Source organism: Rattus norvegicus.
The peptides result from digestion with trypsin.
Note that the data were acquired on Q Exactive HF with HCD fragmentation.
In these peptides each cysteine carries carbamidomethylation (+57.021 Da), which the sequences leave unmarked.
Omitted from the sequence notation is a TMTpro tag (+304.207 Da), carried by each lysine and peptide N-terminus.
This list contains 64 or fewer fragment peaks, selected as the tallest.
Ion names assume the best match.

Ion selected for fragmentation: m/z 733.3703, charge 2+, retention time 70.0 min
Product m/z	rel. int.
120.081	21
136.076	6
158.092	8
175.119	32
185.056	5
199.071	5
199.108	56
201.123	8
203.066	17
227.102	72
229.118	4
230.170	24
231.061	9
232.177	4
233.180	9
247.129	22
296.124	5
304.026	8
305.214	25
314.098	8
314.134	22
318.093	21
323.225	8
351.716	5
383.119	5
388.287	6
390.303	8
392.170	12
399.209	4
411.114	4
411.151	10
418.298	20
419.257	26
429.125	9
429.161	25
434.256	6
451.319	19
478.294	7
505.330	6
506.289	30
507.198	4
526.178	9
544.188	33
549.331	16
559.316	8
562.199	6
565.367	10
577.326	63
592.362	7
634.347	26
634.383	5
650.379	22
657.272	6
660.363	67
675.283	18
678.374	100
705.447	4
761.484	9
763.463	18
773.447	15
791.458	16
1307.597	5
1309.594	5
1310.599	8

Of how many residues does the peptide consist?
A total of 11 residues.

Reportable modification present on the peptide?
Nope.

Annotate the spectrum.
247.129 (y2 +DL), 675.283 (y6), 419.257 (b1 +N), 506.289 (b2 +S), 577.326 (b3 +A), 678.374 (b4 +T), 791.458 (b5 +I), 229.118 (y2-H2O), 657.272 (y6-H2O), 559.316 (b3-H2O), 660.363 (b4-H2O), 773.447 (b5-H2O), 478.294 (a2), 549.331 (a3), 650.379 (a4), 763.463 (a5), 296.124 (internal PES-H2O), 314.134 (internal PES), 318.093 (internal SDD), 429.161 (internal PESD), 544.188 (internal PESDD), 305.214 (tag ion)

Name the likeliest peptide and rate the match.
1. NSATIPESDDL, probability 0.99

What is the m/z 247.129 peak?
Ion y2 is the peak at m/z 247.129: the last 2 residues (DL), charge 1+.

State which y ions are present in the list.
y2 and y6.

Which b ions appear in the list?
b1, b2, b3, b4 and b5.

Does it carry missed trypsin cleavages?
There are none.